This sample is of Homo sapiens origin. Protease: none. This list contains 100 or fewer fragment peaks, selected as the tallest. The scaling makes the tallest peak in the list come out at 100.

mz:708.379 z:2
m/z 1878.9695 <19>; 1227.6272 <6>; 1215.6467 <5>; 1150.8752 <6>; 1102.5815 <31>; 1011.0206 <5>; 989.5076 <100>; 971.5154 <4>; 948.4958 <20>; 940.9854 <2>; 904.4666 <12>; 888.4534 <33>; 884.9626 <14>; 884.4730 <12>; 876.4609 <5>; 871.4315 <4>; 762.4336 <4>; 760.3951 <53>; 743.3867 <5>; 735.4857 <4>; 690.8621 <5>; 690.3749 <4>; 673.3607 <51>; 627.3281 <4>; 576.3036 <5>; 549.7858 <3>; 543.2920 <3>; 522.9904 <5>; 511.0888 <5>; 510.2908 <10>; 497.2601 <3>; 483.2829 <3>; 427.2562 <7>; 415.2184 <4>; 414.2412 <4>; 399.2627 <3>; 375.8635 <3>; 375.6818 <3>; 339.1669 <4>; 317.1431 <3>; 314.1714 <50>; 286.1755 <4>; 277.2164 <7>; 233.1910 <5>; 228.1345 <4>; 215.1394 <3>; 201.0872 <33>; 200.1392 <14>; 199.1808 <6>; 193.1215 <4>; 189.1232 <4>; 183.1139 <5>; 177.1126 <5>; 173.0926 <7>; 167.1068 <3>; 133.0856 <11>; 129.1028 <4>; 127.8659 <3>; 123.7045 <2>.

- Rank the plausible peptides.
  AEIITQSPGRSSVA (high)

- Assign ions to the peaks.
  989.5076 y10 | 760.3951 y8 | 673.3607 y7 | 314.1714 b3 | 888.4534 y9 | 201.0872 b2 | 1102.5815 y11 | 510.2908 b5-H2O | 173.0926 a2 | 427.2562 b4 | 1227.6272 b12 | 576.3036 y6 | 743.3867 b7 | 286.1755 a3 | 871.4315 y9-NH3 | 189.1232 y2 | 543.2920 y11-NH3++ | 399.2627 a4 | 317.1431 int. TQS | 215.1394 int. IT

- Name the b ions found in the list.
  b2, b3, b4, b7 and b12.

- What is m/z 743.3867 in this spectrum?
  The ion b7 gives the peak at m/z 743.3867; it corresponds to the first 7 residues (AEIITQS), charge 1+.

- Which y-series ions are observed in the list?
  y2, y6, y7, y8, y9, y10 and y11.